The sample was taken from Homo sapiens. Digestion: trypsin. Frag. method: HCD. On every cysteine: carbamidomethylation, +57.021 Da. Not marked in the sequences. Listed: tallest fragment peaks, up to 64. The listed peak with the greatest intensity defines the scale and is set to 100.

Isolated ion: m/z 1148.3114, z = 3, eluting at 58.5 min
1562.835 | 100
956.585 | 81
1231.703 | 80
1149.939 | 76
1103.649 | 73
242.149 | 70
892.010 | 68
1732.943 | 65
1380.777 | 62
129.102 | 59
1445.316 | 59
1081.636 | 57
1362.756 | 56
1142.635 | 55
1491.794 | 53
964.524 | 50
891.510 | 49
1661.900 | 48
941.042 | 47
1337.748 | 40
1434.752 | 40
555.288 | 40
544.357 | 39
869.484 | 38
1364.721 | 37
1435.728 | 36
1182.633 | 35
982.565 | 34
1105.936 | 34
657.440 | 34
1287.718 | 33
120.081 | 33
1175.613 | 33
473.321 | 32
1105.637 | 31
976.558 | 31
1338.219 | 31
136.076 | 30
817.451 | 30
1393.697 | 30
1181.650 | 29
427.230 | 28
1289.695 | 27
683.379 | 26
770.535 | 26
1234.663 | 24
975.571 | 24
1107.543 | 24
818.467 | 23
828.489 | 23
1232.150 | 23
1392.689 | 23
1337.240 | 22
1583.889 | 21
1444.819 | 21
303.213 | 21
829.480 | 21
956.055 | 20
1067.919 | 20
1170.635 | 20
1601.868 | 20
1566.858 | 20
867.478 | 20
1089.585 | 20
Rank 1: LQANQKSVLVSVSEVKAVAEMQFGELLAAVRK (confident, 99%)
Molecular formula: C152H260N42O46S
Calculated mass: 3441.9018 Da
Error: +3.1 ppm
Fragment annotation: imm(F) = 120.08, y(1)-H2O = 129.10, b(2) = 242.15, y(2) = 303.21, b(4) = 427.23, y(4) = 473.32, y(5) = 544.36, b(5) = 555.29, y(6) = 657.44, b(6) = 683.38, y(7) = 770.54, b(8) = 869.48, b(17) 2+ = 891.51, b(17) 2+ 13C = 892.01, b(18) 2+ = 941.04, y(9) = 956.59, b(19) 2+ = 976.56, b(9) = 982.57, y(30) 3+ = 1067.92, b(10) = 1081.64, y(10) = 1103.65, p-NH3 3+ = 1142.64, b(22) 2+ = 1170.64, y(22) 2+ = 1181.65, y(11) = 1231.70, y(24) 2+ = 1287.72, y(25) 2+ = 1337.24, b(13)-NH3 = 1337.75, y(12) = 1362.76, y(26) 2+ = 1380.78, y(27) 2+ = 1444.82, y(27) 2+ 13C = 1445.32, y(13) = 1491.79, y(14) = 1562.84, y(15) = 1661.90, y(16) = 1732.94